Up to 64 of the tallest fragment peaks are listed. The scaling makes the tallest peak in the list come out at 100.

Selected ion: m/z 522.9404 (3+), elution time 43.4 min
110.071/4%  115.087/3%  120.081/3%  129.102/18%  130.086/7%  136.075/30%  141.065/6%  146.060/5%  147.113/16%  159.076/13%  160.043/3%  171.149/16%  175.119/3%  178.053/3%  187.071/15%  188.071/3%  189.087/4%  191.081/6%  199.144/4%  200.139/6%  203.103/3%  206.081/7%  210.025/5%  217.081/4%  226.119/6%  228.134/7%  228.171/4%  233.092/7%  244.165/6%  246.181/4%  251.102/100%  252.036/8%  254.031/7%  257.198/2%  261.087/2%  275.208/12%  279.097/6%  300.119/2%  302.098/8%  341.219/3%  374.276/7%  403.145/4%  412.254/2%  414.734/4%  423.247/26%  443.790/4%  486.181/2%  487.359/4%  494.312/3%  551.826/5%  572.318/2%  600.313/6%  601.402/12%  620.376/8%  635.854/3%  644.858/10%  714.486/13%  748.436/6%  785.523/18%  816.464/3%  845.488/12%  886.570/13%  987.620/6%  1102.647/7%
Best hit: DYGEDTTALNIVKK (confidence 99%)
PTMs: none
Chemical formula: C68H111N17O25
Calculated monoisotopic mass: 1565.7937 Da
Observed mass: 1565.799 Da
Residues whose order the peaks leave open: D1-Y2, G3-E4
Identified fragments:
147.11: y(1)
275.21: y(2)
374.28: y(3)
487.36: y(4)
601.40: y(5)
714.49: y(6)
785.52: y(7)
886.57: y(8)
443.79: y(8)(2+)
987.62: y(9)
494.31: y(9)(2+)
1102.65: y(10)
551.83: y(10)(2+)
644.86: y(12)(2+)
279.10: b(2)
129.10: y(1)-H2O
130.09: y(1)-NH3
257.20: y(2)-H2O
635.85: y(12)-H2O(2+)
261.09: b(2)-H2O
251.10: a(2)
159.08: internal-GE-CO
187.07: internal-GE
189.09: internal-DT-CO
200.14: internal-LN-CO
203.10: internal-TT
217.08: internal-DT
228.13: internal-LN
228.17: internal-VK
302.10: internal-GED
341.22: internal-LNI
403.15: internal-GEDT
412.25: internal-ALNI
136.08: immonium Y

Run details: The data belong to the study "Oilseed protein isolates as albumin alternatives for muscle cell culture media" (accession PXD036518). Experimental condition: organism: Brassica napus; material: rapeseed protein isolate; extract: alkaline extraction, acid precipitation, soluble at pH 7.2, ultrafiltration 3 kDa. The protease used was trypsin. Instrument and fragmentation method: Orbitrap Exploris 480, HCD.